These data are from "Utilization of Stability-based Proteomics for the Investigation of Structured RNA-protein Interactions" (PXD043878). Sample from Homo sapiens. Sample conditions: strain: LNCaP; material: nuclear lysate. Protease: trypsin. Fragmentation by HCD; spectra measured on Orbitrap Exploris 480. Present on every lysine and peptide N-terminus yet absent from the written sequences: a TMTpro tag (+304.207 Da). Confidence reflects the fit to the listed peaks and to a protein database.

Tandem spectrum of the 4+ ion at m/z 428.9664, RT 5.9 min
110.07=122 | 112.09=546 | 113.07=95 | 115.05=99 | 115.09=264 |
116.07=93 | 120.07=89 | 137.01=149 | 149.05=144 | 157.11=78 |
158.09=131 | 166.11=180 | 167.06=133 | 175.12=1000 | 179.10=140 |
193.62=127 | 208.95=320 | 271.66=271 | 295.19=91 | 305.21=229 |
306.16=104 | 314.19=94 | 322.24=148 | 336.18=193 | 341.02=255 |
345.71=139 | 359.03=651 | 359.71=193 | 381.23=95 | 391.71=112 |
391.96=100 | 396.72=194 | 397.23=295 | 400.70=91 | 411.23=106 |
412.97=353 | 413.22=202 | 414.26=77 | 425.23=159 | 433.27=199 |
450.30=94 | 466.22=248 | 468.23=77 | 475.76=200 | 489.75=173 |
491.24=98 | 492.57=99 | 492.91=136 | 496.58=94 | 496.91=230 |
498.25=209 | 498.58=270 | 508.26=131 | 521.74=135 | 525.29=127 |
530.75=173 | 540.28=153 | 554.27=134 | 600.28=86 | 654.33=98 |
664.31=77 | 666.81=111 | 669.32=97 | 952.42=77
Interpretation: QREMEEQM(ox)RR 0.95
Modifications: oxidation on M8; Molecular formula: C61[13C]7H118N22[15N]2O23S2; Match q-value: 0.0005; Protein's organism: Homo sapiens; Residues the ladder does not order: Q7-M8
Labelled peaks: Imm-R-NH3 112.09, y1-H2O 157.11, y1-NH3 158.09, y2^2 166.11, y1 175.12, b2^2 295.19, intact tag 305.21, y2-NH3 314.19, b3^2 359.71, parent-CH4SO^4 412.97, parent-CH4SO^4 M+1 413.22, y3-CH4SO 414.26, b4^2 425.23, b1 433.27, b5^2 489.75, b6^2 554.27